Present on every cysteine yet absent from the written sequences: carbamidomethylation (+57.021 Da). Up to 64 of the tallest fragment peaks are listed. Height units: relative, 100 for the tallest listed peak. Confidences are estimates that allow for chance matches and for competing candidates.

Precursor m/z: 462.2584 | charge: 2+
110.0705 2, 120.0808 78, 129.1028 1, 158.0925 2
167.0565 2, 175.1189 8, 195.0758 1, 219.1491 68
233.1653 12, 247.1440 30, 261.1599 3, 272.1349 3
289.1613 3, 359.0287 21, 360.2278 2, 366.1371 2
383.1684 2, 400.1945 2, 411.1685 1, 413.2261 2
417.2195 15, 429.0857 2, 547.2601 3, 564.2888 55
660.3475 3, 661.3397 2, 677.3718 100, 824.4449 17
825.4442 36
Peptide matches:
  VFLFQNR (almost certain, 99%)
PTMs: none | Molecular formula: C44H66N12O10 | Calculated monoisotopic mass: 922.5025 Da | Error: -0.3 ppm | Bond coverage: 6 of 6 | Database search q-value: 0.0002 | Source protein: Male fertility factor kl3 (kl-3, A8Y5B7) | Location: 1340-1346 | Taxon: Drosophila melanogaster | Neutral mass: 922.502 Da
Marked peaks: {"Imm-F": 120.08, "y1-NH3": 158.09, "y1": 175.12, "a2": 219.15, "FL-CO internal": 233.17, "b2": 247.14, "FL internal": 261.16, "y2-NH3": 272.13, "y2": 289.16, "b3": 360.23, "y3-NH3": 400.19, "y3": 417.22, "y4-NH3": 547.26, "y4": 564.29, "y5-NH3": 660.35, "y5": 677.37, "y6": 824.44}

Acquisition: Source organism: Drosophila melanogaster. Experimental condition: strain: w1118; material: sperm from seminal vesicles; time: 7 days old; medium: cornmeal medium. Protease for the digest: trypsin. Note that the instrument was Q Exactive.